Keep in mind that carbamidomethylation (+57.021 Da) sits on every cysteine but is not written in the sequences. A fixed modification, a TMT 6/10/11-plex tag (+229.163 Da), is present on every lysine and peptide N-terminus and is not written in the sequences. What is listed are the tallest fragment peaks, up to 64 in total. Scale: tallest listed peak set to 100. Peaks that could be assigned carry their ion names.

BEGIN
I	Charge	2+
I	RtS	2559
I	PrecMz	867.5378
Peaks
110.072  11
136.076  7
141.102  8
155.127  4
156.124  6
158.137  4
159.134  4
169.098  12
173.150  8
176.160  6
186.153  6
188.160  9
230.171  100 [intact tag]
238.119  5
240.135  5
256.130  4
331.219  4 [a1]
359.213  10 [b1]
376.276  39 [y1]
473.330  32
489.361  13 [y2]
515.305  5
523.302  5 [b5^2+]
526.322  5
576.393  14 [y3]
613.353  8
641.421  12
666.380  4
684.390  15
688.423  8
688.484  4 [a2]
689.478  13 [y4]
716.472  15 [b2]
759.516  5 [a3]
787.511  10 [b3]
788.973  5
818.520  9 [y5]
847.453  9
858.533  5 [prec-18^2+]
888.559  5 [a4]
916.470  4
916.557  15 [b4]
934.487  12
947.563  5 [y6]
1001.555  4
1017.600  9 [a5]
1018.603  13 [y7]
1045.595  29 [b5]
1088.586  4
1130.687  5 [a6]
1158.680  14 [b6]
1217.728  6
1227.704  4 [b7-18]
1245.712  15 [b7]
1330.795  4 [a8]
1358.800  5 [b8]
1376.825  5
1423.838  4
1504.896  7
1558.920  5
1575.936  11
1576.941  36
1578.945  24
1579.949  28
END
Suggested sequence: EKAEELSLK [99%]
PTMs: only the fixed ones
Calculated monoisotopic mass: 1733.0543 Da
Error: +3.9 ppm
Cleavages seen: 8 of 8
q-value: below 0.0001
Taxon: Mus musculus
Precursor neutral mass: 1733.061 Da
Order not shown by the fragments: none

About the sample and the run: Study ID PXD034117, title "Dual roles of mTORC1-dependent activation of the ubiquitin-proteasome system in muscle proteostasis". The sample is from Mus musculus. Sample details: material: skeletal muscle. For digestion, trypsin was used. Instrument used: Q Exactive HF.